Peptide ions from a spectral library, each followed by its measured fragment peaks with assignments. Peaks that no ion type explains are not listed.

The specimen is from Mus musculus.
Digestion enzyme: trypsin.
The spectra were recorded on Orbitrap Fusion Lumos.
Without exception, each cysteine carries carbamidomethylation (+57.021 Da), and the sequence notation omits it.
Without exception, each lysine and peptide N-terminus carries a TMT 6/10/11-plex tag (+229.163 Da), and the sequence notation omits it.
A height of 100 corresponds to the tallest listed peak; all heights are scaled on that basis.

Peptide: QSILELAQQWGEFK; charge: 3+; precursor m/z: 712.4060
-----
120.081 : 4 <imm(F)>,
157.134 : 2 <int(LA-CO)>,
159.092 : 29 <imm(W)>,
185.129 : 2 <int(LA)>,
187.072 : 3 <int(GE)>,
200.103 : 7 <int(AQ)>,
215.139 : 1 <int(LE-CO)>,
230.170 : 27 <cleaved tag>,
243.134 : 8 <int(LE)>,
244.108 : 1 <int(WG)>,
257.125 : 4 <int(QQ)>,
313.188 : 1 <int(LAQ)>,
328.162 : 2 <int(AQQ)>,
330.234 : 2 <a1+>,
358.229 : 14 <b1+>,
359.249 : 1 <y1-NH3+>,
376.276 : 31 <y1+>,
417.267 : 3 <a2+>,
427.251 : 4 <b2-H2O+>,
445.261 : 20 <b2+>,
503.273 : 2 <y6-H2O++>,
523.345 : 35 <y2+>,
530.351 : 9 <a3+>,
540.335 : 5 <b3-H2O+>,
558.346 : 39 <b3+>,
567.301 : 1 <y7-H2O++>,
634.377 : 4 <y3-H2O+>,
643.436 : 2 <a4+>,
652.388 : 12 <y3+>,
671.430 : 33 <b4+>,
691.398 : 3 <y4-H2O+>,
709.410 : 48 <y4+>,
772.478 : 10 <a5+>,
800.473 : 100 <b5+>,
885.562 : 5 <a6+>,
895.489 : 20 <y5+>,
895.551 : 2 <b6-H2O+>,
913.557 : 26 <b6+>,
956.603 : 2 <a7+>,
984.594 : 16 <b7+>,
1006.523 : 4 <y6-NH3+>,
1023.548 : 4 <y6+>,
1084.659 : 1 <a8+>,
1112.654 : 6 <b8+>,
1134.581 : 1 <y7-NH3+>
-----
ID confidence: 99%

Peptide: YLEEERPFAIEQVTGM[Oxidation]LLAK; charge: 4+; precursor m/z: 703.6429
-----
120.081 : 7 <imm(F)>,
136.076 : 18 <imm(Y)>,
205.064 : 5 <int(GM[Oxidation])>,
230.171 : 44 <cleaved tag>,
306.113 : 7 <int(TGM[Oxidation])>,
316.167 : 3 <int(PFA)>,
376.276 : 58 <y1+>,
393.234 : 10 <b1+>,
447.313 : 100 <y2+>,
506.319 : 8 <b2+>,
525.278 : 8 <b6++>,
560.398 : 47 <y3+>,
635.362 : 5 <b3+>,
647.338 : 6 <b8++>,
673.482 : 16 <y4+>,
674.341 : 7 <b9-NH3++>,
682.857 : 35 <b9++>,
736.407 : 3 <a4+>,
739.399 : 29 <b10++>,
739.901 : 35 <b10++ 13C>,
756.515 : 3 <y5-CH4SO+>,
764.404 : 9 <b4+>,
803.921 : 57 <b11++>,
813.541 : 9 <y6-CH4SO+>,
867.950 : 65 <b12++>,
893.452 : 5 <b5+>,
917.484 : 7 <b13++>,
917.985 : 11 <b13++ 13C>,
959.005 : 4 <b14-H2O++>,
968.010 : 7 <b14++>,
987.512 : 5 <b15-H2O++>,
988.016 : 8 <b15-H2O++ 13C>,
996.519 : 15 <b15++>,
997.020 : 23 <b15++ 13C>,
1032.521 : 7 <b6-NH3+>,
1049.552 : 4 <b6+>
-----
ID confidence: 99%

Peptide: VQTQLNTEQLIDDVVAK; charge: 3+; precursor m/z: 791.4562
-----
198.088 : 11 <int(NT-H2O)>,
199.181 : 13 <int(LI-CO)>,
203.103 : 5 <int(TE-CO)>,
213.087 : 6 <int(TE-H2O)>,
214.155 : 10 <int(QL-CO)>,
216.098 : 11 <int(NT)>,
227.176 : 6 <int(LI)>,
228.134 : 6 <int(LN)>,
229.119 : 8 <int(ID)>,
230.171 : 63 <cleaved tag>,
231.098 : 11 <int(TE)>,
240.098 : 11 <int(EQ-H2O)>,
242.150 : 5 <int(QL)>,
258.109 : 8 <int(EQ)>,
301.244 : 6 <a1+>,
329.239 : 16 <b1+>,
330.130 : 4 <int(DDV)>,
341.146 : 5 <int(TEQ-H2O)>,
344.146 : 10 <int(IDD)>,
359.157 : 8 <int(TEQ)>,
376.276 : 100 <y1+>,
447.313 : 92 <y2+>,
457.230 : 4 <int(LIDD)>,
457.298 : 31 <b2+>,
486.281 : 4 <y7-NH3++>,
530.350 : 4 <a3+>,
546.382 : 78 <y3+>,
558.346 : 17 <b3+>,
645.451 : 18 <y4+>,
658.410 : 13 <a4+>,
686.404 : 77 <b4+>,
760.477 : 16 <y5+>,
771.493 : 8 <a5+>,
782.464 : 4 <b5-NH3+>,
799.488 : 64 <b5+>,
875.504 : 26 <y6+>,
913.531 : 44 <b6+>,
988.581 : 12 <y7+>,
996.567 : 6 <b7-H2O+>,
1014.578 : 21 <b7+>,
1101.670 : 4 <y8+>,
1115.628 : 6 <a8+>,
1126.603 : 7 <b8-NH3+>,
1143.621 : 25 <b8+>,
1271.680 : 14 <b9+>,
1272.683 : 16 <b9+ 13C>
-----
ID confidence: 99%

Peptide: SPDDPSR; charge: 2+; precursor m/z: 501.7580
-----
157.098 : 3 <int(PS-CO)>,
158.093 : 18 <y1-NH3+>,
175.119 : 77 <y1+>,
185.092 : 4 <int(PS)>,
230.171 : 85 <cleaved tag>,
245.125 : 9 <y2-NH3+>,
289.208 : 12 <a1+>,
317.203 : 20 <b1+>,
341.194 : 12 <y3-H2O+>,
342.178 : 11 <y3-NH3+>,
359.204 : 100 <y3+>,
474.230 : 5 <y4+>,
529.283 : 24 <b3+>,
644.310 : 57 <b4+>,
686.309 : 7 <y6+>,
713.370 : 3 <a5+>,
741.360 : 4 <b5+>
-----
ID confidence: 99%

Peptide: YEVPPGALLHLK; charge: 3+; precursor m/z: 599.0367
-----
136.076 : 4 <imm(Y)>,
155.082 : 2 <int(PG)>,
223.156 : 10 <int(LH-CO)>,
226.119 : 5 <int(PGA)>,
230.171 : 30 <cleaved tag>,
251.151 : 14 <int(LH)>,
252.135 : 10 <int(PPG)>,
313.714 : 23 <y3++>,
323.172 : 12 <int(PPGA)>,
339.203 : 2 <int(PGAL)>,
359.250 : 1 <y1-NH3+>,
364.235 : 3 <int(LLH)>,
365.239 : 3 <a1+>,
370.256 : 2 <y4++>,
376.277 : 60 <y1+>,
393.234 : 8 <b1+>,
436.256 : 9 <int(PPGAL)>,
489.361 : 66 <y2+>,
494.282 : 7 <a2+>,
522.277 : 58 <b2+>,
539.353 : 2 <y8++>,
549.341 : 3 <int(PPGALL)>,
587.880 : 7 <y9++>,
589.348 : 1 <int(PGALLH)>,
603.334 : 3 <b3-H2O+>,
621.346 : 100 <b3+>,
626.420 : 35 <y3+>,
718.398 : 5 <b4+>,
739.504 : 12 <y4+>,
852.588 : 2 <y5+>,
872.473 : 15 <b6+>,
915.515 : 6 <a7+>,
943.510 : 25 <b7+>,
980.648 : 3 <y7+>,
1028.598 : 2 <a8+>,
1056.593 : 10 <b8+>,
1077.699 : 3 <y8+>,
1169.677 : 5 <b9+>,
1174.751 : 2 <y9+>
-----
ID confidence: 99%